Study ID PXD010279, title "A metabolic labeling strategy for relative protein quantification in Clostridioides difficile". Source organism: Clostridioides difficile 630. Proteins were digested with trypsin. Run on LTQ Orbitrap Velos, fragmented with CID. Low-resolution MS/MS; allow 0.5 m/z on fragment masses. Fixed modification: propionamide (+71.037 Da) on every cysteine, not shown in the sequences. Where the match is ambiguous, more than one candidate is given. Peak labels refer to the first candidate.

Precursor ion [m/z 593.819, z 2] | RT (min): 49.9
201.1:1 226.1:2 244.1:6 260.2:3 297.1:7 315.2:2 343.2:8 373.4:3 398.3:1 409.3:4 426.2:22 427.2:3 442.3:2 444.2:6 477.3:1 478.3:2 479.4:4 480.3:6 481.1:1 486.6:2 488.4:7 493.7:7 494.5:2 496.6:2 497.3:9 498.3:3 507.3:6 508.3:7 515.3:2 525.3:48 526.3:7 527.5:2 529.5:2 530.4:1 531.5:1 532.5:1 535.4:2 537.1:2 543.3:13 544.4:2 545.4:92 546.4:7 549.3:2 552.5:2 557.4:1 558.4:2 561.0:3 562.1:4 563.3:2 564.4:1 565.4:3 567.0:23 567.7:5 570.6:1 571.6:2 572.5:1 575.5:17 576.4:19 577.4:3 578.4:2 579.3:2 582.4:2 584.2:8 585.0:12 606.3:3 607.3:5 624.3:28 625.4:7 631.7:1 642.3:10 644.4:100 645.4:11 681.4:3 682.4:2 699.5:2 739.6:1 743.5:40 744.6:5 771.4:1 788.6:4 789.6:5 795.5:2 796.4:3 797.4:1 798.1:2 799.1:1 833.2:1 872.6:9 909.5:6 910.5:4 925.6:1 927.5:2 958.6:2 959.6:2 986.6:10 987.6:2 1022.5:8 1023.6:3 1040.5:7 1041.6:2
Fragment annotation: 260.2 y2+; 297.1 b3-H2O+; 373.4 y3+; 426.2 b4-H2O+; 444.2 b4+; 488.4 y4+; 515.3 a5+; 525.3 b5-H2O+; 543.3 b5+; 544.4 b5+ 13C; 545.4 y5+; 546.4 y5+ 13C; 585.0 parent-H2O++; 624.3 b6-H2O+; 642.3 b6+; 644.4 y6+; 645.4 y6+ 13C; 681.4 b7-H2O+; 699.5 b7+; 743.5 y7+; 744.6 y7+ 13C; 796.4 b8-H2O+; 872.6 y8+; 909.5 b9-H2O+; 927.5 b9+; 986.6 y9+; 987.6 y9+ 13C; 1022.5 b10-H2O+; 1040.5 b10+; 1041.6 b10+ 13C
Call: EANEVVGDIIK (almost certain, 99%)
Mods: none
Molecular formula: C51H87N13O19
Monoisotopic mass: 1185.6241 Da
Intensity explained: 65%
Cleavages seen: 9 of 10
Measured neutral mass: 1185.623 Da
Residues whose order the peaks leave open: E1-A2